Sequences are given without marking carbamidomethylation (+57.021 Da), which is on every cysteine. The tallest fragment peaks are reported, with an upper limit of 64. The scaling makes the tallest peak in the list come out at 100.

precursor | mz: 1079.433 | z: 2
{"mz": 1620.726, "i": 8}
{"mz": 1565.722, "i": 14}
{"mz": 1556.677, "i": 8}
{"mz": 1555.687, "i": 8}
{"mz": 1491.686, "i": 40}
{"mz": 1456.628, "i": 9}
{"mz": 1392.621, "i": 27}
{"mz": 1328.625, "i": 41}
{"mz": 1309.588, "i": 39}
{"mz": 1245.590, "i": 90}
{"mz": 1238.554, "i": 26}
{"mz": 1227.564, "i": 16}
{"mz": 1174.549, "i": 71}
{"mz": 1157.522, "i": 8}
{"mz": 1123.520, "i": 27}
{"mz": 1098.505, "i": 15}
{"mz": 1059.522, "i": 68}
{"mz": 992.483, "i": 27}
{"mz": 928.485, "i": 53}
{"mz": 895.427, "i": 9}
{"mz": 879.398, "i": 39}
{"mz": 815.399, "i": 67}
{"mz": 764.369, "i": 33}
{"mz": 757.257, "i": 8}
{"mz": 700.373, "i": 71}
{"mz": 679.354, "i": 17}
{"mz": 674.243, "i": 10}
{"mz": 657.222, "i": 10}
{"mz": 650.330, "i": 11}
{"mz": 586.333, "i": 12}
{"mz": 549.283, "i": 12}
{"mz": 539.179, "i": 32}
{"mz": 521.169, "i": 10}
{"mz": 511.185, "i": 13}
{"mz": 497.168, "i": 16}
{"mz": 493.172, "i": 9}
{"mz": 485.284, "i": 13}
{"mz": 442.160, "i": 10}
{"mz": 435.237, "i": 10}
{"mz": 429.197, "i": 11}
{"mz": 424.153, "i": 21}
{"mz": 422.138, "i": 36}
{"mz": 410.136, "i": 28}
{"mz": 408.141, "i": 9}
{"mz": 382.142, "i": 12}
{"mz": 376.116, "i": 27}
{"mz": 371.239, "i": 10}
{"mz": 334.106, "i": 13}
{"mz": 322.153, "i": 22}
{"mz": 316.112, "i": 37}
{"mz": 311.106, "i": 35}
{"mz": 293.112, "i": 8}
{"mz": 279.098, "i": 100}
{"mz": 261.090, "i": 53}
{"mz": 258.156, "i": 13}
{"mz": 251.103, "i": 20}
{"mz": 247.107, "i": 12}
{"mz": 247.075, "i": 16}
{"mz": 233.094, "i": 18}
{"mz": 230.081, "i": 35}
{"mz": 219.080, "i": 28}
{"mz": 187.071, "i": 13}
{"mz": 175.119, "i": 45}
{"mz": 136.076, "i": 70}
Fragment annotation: {"Imm-Y": 136.076, "y1": 175.119, "a2": 251.103, "y2-CH4SO": 258.156, "b2-H2O": 261.090, "b2": 279.098, "y2": 322.153, "int M[Oxidation]AD": 334.106, "y3-CH4SO": 371.239, "int DME": 376.116, "a3": 382.142, "b3": 410.136, "int MEY": 424.153, "y3": 435.237, "y4-CH4SO": 485.284, "int YM[Oxidation]AD": 497.168, "a4": 511.185, "b4-H2O": 521.169, "b4": 539.179, "y4": 549.283, "y5-CH4SO": 586.333, "y5": 650.330, "y6-CH4SO": 700.373, "y6": 764.369, "y7-CH4SO": 815.399, "y7": 879.398, "y8-CH4SO": 928.485, "y8": 992.483, "y9-CH4SO": 1059.522, "y9": 1123.520, "y10-CH4SO": 1174.549, "y10": 1238.554, "y11-CH4SO": 1245.590, "y11": 1309.588, "y12-CH4SO": 1392.621, "y12": 1456.628, "y13-CH4SO": 1555.687, "y13-CH4SO iso1": 1556.677}
Call: YDMEYM[Oxidation]ADMLDNTNLM[Oxidation]R [very high]
Backbone bonds with an ion: 15 of 16 | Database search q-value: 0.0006 | Precursor neutral mass: 2156.851 Da

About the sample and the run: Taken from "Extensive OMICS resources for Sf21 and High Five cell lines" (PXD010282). Species listed for the study: Spodoptera frugiperda and Trichoplusia ni. Recorded for this sample: strain: Sf21; material: cells; extract: tryptic peptides, high pH reversed-phase prefractionated; method: MaxQuant Andromeda peak list, HCD FTMS. Digestion: trypsin. Peaks come from MaxQuant's processed lists, in which most multiply charged fragments are given as 1+.